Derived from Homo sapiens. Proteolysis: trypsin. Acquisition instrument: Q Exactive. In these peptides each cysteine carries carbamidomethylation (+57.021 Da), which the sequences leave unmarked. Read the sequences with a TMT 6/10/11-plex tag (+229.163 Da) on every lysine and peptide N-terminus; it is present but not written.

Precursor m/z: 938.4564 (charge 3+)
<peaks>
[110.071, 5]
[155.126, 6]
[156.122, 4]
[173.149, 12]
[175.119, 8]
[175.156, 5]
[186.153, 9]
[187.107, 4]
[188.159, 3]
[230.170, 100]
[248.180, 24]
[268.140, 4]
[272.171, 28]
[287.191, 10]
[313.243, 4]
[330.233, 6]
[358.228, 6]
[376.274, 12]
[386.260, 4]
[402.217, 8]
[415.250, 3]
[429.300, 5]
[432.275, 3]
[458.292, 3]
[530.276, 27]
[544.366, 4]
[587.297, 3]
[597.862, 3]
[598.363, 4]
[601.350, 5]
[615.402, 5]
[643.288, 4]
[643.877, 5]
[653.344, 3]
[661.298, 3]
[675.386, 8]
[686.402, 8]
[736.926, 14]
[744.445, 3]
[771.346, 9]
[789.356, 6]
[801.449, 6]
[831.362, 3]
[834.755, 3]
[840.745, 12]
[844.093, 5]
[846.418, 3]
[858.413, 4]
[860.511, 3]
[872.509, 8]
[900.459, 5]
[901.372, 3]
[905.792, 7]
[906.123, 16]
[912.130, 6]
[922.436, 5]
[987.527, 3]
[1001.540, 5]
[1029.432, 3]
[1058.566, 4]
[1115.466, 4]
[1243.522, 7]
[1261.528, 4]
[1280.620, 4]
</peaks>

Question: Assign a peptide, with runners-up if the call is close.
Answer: GAGDGS(ph)DEEVDGKADGAEAKPA (firm, 99%)

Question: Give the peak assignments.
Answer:
- 230.170: whole tag
- 530.276: b4
- 906.123: parent-H3PO4+++ M+1
- 736.926: y11++
- 287.191: b1
- 771.346: b7-H3PO4
- 872.509: y7
- 1243.522: b11-H3PO4
- 905.792: parent-H3PO4+++
- 330.233: a2
- 358.228: b2
- 601.350: internal-DGKA
- 922.436: b15-H3PO4++
- 615.402: y4
- 1058.566: y9
- 187.107: y2
- 544.366: y3
- 587.297: b5
- 987.527: y8
- 415.250: b3
- 744.445: y5
- 1029.432: b9-H3PO4

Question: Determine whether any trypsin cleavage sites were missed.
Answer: The peptide has 1, after K13.